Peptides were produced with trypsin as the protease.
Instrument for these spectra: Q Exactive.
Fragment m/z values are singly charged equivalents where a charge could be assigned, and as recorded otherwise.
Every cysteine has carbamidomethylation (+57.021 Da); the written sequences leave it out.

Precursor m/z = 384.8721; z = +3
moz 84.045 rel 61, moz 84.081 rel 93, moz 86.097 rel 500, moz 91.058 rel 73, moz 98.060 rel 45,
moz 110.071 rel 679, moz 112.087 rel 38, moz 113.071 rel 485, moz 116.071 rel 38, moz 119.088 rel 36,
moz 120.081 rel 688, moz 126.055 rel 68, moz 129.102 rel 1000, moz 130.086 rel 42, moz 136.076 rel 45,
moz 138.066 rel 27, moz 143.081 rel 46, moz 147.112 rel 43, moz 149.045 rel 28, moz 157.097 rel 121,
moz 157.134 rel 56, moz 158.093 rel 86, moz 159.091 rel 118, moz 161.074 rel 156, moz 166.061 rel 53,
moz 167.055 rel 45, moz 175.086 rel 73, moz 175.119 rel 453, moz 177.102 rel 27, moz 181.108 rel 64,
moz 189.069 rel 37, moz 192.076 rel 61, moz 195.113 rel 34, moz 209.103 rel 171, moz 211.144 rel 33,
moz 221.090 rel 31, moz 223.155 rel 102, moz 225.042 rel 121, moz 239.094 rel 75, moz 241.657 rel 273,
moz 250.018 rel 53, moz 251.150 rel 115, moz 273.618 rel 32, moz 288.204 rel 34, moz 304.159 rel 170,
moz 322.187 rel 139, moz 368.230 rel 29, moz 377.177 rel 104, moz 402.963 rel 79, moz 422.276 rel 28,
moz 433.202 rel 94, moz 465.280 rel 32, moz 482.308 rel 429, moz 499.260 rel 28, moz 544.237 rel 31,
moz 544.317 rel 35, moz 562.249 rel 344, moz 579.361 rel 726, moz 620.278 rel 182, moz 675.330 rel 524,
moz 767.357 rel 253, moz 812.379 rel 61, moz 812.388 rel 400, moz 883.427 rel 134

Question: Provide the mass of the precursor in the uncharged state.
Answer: A neutral mass of 1151.594 Da follows from (m/z − 1.00728) × 3.

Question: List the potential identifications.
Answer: GVLAHLEEER
Est. probability: 0.99

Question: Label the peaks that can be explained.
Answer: 129.102 = a2, 110.071 = immonium H, 675.330 = y5, 86.097 = immonium L/I, 175.119 = y1, 812.388 = y6, 562.249 = y4, 209.103 = int AH, 304.159 = y2, 322.187 = int LAH, 883.427 = y7, 157.097 = b2, 251.150 = int HL, 223.155 = int HL-CO, 433.202 = y3, 158.093 = y1-NH3, 181.108 = int AH-CO, 84.045 = immonium E-H2O, 112.087 = immonium R-NH3, 544.237 = y4-H2O